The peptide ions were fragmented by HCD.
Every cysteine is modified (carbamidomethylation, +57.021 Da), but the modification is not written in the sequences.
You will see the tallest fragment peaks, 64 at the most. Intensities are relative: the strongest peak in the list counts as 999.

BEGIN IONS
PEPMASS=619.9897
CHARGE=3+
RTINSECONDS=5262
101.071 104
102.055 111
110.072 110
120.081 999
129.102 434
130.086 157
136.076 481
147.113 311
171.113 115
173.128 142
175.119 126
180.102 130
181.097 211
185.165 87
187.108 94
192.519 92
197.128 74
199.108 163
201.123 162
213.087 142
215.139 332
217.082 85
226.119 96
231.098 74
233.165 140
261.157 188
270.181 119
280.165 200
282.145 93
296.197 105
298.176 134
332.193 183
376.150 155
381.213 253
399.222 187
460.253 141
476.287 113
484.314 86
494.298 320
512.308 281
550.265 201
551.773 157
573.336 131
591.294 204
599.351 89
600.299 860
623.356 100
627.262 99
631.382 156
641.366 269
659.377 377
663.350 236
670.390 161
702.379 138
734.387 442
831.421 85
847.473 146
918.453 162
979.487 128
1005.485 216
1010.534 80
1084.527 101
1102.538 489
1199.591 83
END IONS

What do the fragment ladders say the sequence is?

Taking the precursor at m/z 619.9897 with its charge of 3+, we get a neutral mass of 1856.947 Da.

For the y series, read from the C-terminus and start from water plus a proton (19.018):
y1 147.113: +128.095 = K
y2 261.157: +114.044 = N
y3 332.193: +71.036 = A
y4 460.253: +128.060 = Q
y5 573.336: +113.083 = L/I
y6 702.379: +129.043 = E
y7 831.421: +129.042 = E
y8 918.453: +87.032 = S
y9 1005.485: +87.032 = S
y10 1102.538: +97.053 = P
y11 1199.591: +97.053 = P
Remaining mass between the last y ion and MH+: 658.36 = residues left unassigned

The b ions, taken from the N-terminus, build up from a proton (1.007):
b2 199.108: +198.101 = possibly P + T (order not shown)
b3 298.176: +99.068 = V
b4 399.222: +101.046 = T
b5 512.308: +113.086 = L/I
b6 659.377: +147.069 = F

That gives [gap 198.101]VTLFPPSSEELQANK; these steps do not settle the rest. Mass does not tell L from I, so L stands for either.

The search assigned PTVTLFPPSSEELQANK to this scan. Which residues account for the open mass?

The gap of 198.101 is PT, calculated 198.100.
Whole peptide: calculated 1856.952 Da, measured 1856.947.

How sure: 0.99
Fragment annotation: 101.07 (Imm-Q) | 102.06 (Imm-E) | 120.08 (Imm-F) | 129.10 (y1-H2O) | 130.09 (y1-NH3) | 147.11 (y1) | 171.11 (a2) | 173.13 (int. TV-CO) | 181.10 (b2-H2O) | 197.13 (int. TL-H2O) | 199.11 (b2) | 201.12 (int. TV) | 215.14 (int. TL) | 217.08 (int. SE) | 261.16 (y2) | 270.18 (a3) | 280.17 (b3-H2O) | 282.15 (int. PPS) | 298.18 (b3) | 332.19 (y3) | 381.21 (b4-H2O) | 399.22 (b4) | 460.25 (y4) | 484.31 (a5) | 494.30 (b5-H2O) | 512.31 (b5) | 551.77 (y10 2+) | 573.34 (y5) | 591.29 (y11-H2O 2+) | 600.30 (y11 2+) | 627.26 (int. PPSSEE) | 631.38 (a6) | 641.37 (b6-H2O) | 659.38 (b6) | 702.38 (y6) | 831.42 (y7) | 918.45 (y8) | 1005.49 (y9) | 1084.53 (y10-H2O) | 1102.54 (y10) | 1199.59 (y11)